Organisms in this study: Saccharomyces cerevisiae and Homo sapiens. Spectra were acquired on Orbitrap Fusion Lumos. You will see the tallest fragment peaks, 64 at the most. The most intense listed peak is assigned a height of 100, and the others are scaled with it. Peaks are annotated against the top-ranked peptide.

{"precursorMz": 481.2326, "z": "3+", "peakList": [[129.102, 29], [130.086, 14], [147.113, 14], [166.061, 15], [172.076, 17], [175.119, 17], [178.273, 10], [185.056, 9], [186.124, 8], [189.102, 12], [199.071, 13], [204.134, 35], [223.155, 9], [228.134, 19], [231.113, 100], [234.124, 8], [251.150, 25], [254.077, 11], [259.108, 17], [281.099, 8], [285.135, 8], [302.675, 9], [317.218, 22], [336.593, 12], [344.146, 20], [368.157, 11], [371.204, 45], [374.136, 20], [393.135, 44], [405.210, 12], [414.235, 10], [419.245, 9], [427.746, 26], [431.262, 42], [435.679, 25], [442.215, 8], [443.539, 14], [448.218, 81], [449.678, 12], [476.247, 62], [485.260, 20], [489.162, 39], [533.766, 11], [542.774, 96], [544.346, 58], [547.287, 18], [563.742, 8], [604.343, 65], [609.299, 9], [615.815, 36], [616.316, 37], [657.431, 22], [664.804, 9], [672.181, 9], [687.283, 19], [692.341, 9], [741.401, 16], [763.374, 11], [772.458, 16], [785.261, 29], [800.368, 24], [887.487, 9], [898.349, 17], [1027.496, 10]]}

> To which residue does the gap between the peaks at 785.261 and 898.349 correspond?
A difference of 113.088 is observed; it matches leucine or isoleucine (L/I), residue mass 113.084.

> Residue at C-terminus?
That is lysine (K).

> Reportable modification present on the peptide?
Yes. To report: phosphorylation on S3.

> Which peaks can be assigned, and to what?
y(1) +K	147.113
y(2) +G	204.134
y(3) +L	317.218
y(4) +N	431.262
y(5) +I	544.346
y(6) +I	657.431
y(7) +D	772.458
y(8) +D	887.487
y(11) 2+ +HS[+79.9663]H	664.804
y(11) 3+	443.539
b(2) +IH	251.150
b(6)	785.261
b(6) 2+	393.135
b(7) +I	898.349
b(7) 2+	449.678
y(1)-H2O	129.102
y(1)-NH3	130.086
y(2)-H2O	186.124
y(4)-NH3	414.235
y(10)-H3PO4 2+	547.287
y(11)-H3PO4 2+	615.815
b(6)-H3PO4	687.283
b(6)-H3PO4 2+	344.146
b(7)-H3PO4	800.368
b(9)-H3PO4	1027.496
a(2)	223.155
y(11)-H3PO4 2+ isotope	616.316

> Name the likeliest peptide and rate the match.
IHS[+79.9663]HDDIINLGK, firm, 99%